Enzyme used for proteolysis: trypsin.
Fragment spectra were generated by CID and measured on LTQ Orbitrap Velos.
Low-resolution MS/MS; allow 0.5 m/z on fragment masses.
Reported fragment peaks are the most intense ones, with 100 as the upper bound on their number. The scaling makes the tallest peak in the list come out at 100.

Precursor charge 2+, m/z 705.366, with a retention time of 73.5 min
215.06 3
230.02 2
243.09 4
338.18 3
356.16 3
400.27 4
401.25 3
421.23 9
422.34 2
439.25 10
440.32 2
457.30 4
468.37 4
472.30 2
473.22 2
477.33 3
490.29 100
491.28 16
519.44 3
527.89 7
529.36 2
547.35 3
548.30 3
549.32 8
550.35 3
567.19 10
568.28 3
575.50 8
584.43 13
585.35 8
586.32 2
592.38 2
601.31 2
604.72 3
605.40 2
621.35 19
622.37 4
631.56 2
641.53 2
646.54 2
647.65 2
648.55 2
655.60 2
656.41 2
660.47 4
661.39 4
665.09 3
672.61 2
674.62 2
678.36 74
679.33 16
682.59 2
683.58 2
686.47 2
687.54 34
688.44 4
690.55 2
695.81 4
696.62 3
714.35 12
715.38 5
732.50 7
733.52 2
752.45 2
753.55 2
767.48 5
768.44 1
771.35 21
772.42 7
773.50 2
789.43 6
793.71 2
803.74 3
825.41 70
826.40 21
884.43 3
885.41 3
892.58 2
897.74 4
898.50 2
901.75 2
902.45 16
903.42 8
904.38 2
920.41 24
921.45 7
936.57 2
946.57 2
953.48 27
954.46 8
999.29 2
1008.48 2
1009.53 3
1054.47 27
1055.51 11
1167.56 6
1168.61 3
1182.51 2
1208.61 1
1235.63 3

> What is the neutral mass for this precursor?
Neutral mass: 1408.717 Da; formula: (m/z − 1.00728) × 2.

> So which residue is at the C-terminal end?
Arginine, written R.

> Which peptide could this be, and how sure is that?
ELLTQFGMPFAR - confident

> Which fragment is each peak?
y(4) (490.29) | y(5) (621.35) | y(6) (678.36) | y(7) (825.41) | y(8) (953.48) | y(8)^2 (477.33) | y(9) (1054.47) | y(9)^2 (527.89) | y(10) (1167.56) | y(10)^2 (584.43) | b(2) (243.09) | b(3) (356.16) | b(4) (457.30) | b(5) (585.35) | b(6) (732.50) | b(7) (789.43) | b(8) (920.41) | b(11) (1235.63) | y(10)-H2O^2 (575.50) | b(3)-H2O (338.18) | b(4)-H2O (439.25) | b(5)-H2O (567.19) | b(6)-H2O (714.35) | b(7)-H2O (771.35) | b(8)-H2O (902.45) | a(2) (215.06) | b(4)-H2O+i (440.32) | y(4)+i (491.28) | b(5)+i (586.32) | y(5)+i (622.37) | y(6)+i (679.33) | b(6)+i (733.52) | y(7)+i (826.40) | b(8)+i (921.45) | y(8)+i (954.46) | y(9)+i (1055.51) | y(10)+i (1168.61)